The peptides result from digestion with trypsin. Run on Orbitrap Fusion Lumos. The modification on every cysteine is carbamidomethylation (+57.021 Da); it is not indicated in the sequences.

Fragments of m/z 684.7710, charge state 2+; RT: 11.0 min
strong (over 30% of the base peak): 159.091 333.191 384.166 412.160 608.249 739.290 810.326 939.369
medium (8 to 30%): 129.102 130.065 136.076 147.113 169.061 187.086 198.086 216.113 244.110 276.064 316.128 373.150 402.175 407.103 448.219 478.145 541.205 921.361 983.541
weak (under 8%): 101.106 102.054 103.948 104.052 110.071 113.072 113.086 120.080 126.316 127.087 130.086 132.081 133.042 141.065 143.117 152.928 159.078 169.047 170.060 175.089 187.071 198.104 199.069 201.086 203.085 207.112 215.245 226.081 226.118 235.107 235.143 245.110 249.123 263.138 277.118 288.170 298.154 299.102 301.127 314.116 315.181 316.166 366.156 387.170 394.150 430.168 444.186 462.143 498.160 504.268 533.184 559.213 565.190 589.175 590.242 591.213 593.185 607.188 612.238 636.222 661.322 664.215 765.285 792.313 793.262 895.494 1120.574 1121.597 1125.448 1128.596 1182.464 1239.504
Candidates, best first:
1. EGGWEAMCDWK: confident, 99%
Modified residues: only the fixed ones | Calculated mass: 1367.5275 Da | Error: -0.0 ppm | Explained intensity: 72% | Precursor neutral mass: 1367.527 Da
Identified fragments: {"immonium K": 101.106, "a1": 102.054, "immonium M": 104.052, "y1-18": 129.102, "y1-17": 130.086, "immonium C(cam)": 133.042, "y1": 147.113, "a2": 159.078, "immonium W": 159.091, "b2-18": 169.061, "internal-AM-28": 175.089, "b2": 187.071, "internal-EA": 201.086, "internal-AM": 203.085, "internal-GW-28": 216.113, "b3-18": 226.081, "internal-GW": 244.110, "internal-CD": 276.064, "internal-GGW": 301.127, "y2-18": 315.181, "internal-WE": 316.128, "y2-17": 316.166, "y2": 333.191, "internal-GWE": 373.150, "a4": 402.175, "internal-MCD": 407.103, "b4-18": 412.160, "b4": 430.168, "internal-GWEA": 444.186, "y3": 448.219, "internal-CDW": 462.143, "internal-AMCD": 478.145, "b5-18": 541.205, "b5": 559.213, "y4-18": 590.242, "internal-MCDW": 593.185, "y4": 608.249, "b6-18": 612.238, "y5": 739.290, "y6-18": 792.313, "y6": 810.326, "y7-18": 921.361, "y7": 939.369, "y8": 1125.448, "y9": 1182.464}